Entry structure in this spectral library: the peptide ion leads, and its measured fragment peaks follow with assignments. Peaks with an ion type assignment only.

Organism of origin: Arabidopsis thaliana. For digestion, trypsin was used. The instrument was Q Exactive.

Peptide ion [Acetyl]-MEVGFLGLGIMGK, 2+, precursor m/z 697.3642
102.0553 72 immonium E
104.0530 36 immonium M
120.0809 60 immonium F
129.1019 32 y_1-H2O+
130.0858 14 y_1-NH3+
143.1175 13 int LG-CO
146.0631 48 a_1+
147.1127 23 y_1+
171.1129 12 int LG
174.0580 100 b_1+
186.1240 8 y_2-H2O+
204.1336 43 y_2+
286.1401 10 int EVG
303.1000 84 b_2+
335.1744 68 y_3+
341.2168 8 int LGLG
402.1688 38 b_3+
448.2589 11 y_4+
459.1891 50 b_4+
505.2793 29 y_5+
618.3593 2 y_6+
675.3824 44 y_7+
788.4630 9 y_8+
992.5579 25 y_10+
Reliability: confident

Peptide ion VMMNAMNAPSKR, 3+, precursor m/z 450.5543
104.0532 100 immonium M
158.0913 26 y_1-NH3+
175.1190 62 y_1+
186.0874 22 int NA
203.1209 98 a_2+
231.1157 18 b_2+
235.0938 13 int MM-CO
246.0908 49 int MN
263.0874 2 int MM
313.1888 4 int PSK
317.1269 49 int MNA
377.1302 7 int MMN
402.2156 5 y_7++
437.7339 4 y_8++
470.2713 10 y_4-NH3+
487.2983 79 y_4+
494.7526 4 y_9++
558.3349 37 y_5+
655.3538 17 y_6-NH3+
672.3781 85 y_6+
786.3913 7 y_7-NH3+
803.4152 58 y_7+
874.4537 43 y_8+
971.4786 4 y_9-NH3+
988.4948 28 y_9+
Reliability: confident